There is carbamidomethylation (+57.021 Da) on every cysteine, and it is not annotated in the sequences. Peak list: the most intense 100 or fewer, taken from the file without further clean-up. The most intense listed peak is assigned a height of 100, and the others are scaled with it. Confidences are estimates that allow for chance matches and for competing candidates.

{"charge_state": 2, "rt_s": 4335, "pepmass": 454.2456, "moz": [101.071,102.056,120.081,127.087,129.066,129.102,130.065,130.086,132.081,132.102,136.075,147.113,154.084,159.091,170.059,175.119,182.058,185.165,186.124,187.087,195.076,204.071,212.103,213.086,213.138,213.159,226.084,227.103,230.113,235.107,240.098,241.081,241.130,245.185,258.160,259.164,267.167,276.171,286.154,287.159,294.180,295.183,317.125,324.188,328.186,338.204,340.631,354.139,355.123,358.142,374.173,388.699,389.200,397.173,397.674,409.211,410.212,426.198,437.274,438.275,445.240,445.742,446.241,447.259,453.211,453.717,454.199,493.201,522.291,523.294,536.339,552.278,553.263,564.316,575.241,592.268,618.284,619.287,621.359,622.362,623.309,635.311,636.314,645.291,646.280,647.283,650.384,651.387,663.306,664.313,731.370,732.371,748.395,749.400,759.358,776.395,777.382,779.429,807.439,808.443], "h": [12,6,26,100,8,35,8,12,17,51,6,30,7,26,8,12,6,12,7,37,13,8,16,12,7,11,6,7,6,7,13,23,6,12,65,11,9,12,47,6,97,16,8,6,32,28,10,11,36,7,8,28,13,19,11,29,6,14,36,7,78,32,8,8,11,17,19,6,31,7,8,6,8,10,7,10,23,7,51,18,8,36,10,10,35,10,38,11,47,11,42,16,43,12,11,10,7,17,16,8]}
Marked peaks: {"101.071": "a1", "102.056": "imm(E)", "132.102": "y1", "136.075": "imm(Y)", "230.113": "a2", "240.098": "b2-H2O", "241.081": "b2-NH3", "245.185": "y2", "354.139": "b3-H2O", "355.123": "b3-NH3", "388.699": "b6(2+)", "389.200": "b6(2+) iso1", "445.240": "parent-H2O(2+)", "445.742": "parent-H2O(2+) iso1", "446.241": "parent-H2O(2+) iso2", "536.339": "y4", "635.311": "a5", "636.314": "a5 iso1", "645.291": "b5-H2O", "646.280": "b5-NH3", "647.283": "b5-NH3 iso1", "650.384": "y5", "651.387": "y5 iso1", "663.306": "b5", "664.313": "b5 iso1", "748.395": "a6", "749.400": "a6 iso1", "759.358": "b6-NH3", "776.395": "b6", "779.429": "y6"}
Top candidate: QENYKIL, probability 0.45; or QENYKLL, probability 0.45
The I/L forms fit the peaks equally well.
Observed mass: 906.477 Da

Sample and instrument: Peptides were produced with trypsin as the protease. The fragmentation method was HCD, and the measurements were made on Q Exactive HF.